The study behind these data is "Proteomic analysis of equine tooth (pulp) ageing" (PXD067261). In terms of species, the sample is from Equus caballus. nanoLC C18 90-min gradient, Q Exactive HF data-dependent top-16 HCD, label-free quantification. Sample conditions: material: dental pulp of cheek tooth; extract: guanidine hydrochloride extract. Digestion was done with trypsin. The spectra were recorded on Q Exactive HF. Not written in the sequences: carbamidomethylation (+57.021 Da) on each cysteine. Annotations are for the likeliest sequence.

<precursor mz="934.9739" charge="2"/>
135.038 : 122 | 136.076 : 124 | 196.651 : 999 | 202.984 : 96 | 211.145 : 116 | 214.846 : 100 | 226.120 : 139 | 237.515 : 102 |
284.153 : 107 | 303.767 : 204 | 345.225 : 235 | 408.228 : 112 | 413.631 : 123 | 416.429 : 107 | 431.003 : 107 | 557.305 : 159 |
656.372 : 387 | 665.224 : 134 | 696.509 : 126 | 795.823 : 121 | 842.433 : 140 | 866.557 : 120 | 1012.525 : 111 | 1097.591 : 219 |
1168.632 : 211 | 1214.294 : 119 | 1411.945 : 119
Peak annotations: 345.225 y3 | 557.305 y5 | 656.372 y6 | 842.433 y8 | 1097.591 y11 | 1168.632 y12
Candidates, best first: {"ADGSDAALAAALADVPDLGR": "good, 90%"}
Mods: none; Elemental formula: C78H129N23O30; Calculated monoisotopic mass: 1867.9276 Da; Mass error: +3.0 ppm; Explained intensity: 28%; Cleavages seen: 6 of 19; From protein: 1,4-alpha-glucan-branching enzyme (GBE1, Q6EAS5); Location: 8-27; Taxon: Equus caballus